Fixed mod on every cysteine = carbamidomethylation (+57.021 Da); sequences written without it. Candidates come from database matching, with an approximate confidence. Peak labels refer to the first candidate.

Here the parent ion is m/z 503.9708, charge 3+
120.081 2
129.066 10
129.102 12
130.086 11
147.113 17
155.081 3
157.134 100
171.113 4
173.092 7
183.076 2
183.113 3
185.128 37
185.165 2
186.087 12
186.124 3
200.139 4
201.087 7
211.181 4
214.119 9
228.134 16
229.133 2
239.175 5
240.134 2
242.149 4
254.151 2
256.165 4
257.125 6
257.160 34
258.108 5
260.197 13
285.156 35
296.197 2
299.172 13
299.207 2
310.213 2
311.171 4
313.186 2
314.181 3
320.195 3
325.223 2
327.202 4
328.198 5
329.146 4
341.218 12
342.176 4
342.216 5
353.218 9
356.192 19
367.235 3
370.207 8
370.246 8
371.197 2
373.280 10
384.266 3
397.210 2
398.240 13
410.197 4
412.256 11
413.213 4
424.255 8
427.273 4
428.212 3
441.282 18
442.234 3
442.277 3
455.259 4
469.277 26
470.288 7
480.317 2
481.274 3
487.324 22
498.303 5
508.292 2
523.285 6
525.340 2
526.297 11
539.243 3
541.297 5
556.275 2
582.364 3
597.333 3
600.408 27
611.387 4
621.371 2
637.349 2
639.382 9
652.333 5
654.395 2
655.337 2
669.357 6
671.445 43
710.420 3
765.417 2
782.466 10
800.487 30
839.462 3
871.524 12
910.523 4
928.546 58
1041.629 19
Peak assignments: 147.113 is y1 +K; 260.197 is y2 +I; 373.280 is y3 +L; 487.324 is y4 +N; 600.408 is y5 +L; 671.445 is y6 +A; 800.487 is y7 +E; 871.524 is y8 +A; 928.546 is y9 +G; 1041.629 is y10 +I; 185.128 is b2 +AI; 256.165 is b3 +A; 313.186 is b4 +G; 370.207 is b5 +G; 469.277 is b6 +V; 582.364 is b7 +I; 639.382 is b8 +G; 710.420 is b9 +A; 839.462 is b10 +E; 129.102 is y1-H2O; 130.086 is y1-NH3; 621.371 is b8-H2O; 157.134 is a2; 342.216 is a5; 441.282 is a6; 611.387 is a8; 129.066 is int(AG); 171.113 is int(IG); 173.092 is int(AE-CO); 183.076 is int(AE-H2O); 186.087 is int(AGG); 200.139 is int(LN-CO); 201.087 is int(AE); 214.119 is int(GGV); 228.134 is int(LN); 242.149 is int(IAG); 258.108 is int(GAE); 285.156 is int(AGGV); 299.172 is int(ALN); 327.202 is int(GGVI); 329.146 is int(GAEA); 341.218 is int(LNL); 412.256 is int(ALNL); 428.212 is int(EALN)
Best candidate: AIAGGVIGAEALNLIK, probability 99%
Mass error: -1.4 ppm | Matched intensity: 71% | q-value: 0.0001 | Protein: DUF937 domain-containing protein (EHO51_15195, A0A3G8M9T5) | Residues: 6-21

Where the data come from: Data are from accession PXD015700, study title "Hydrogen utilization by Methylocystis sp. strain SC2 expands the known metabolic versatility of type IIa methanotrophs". The biological material was derived from Methylocystis hydrogenophila. Experimental condition: strain: SC2; material: cells. The peptides result from digestion with trypsin. MS instrument: Q Exactive.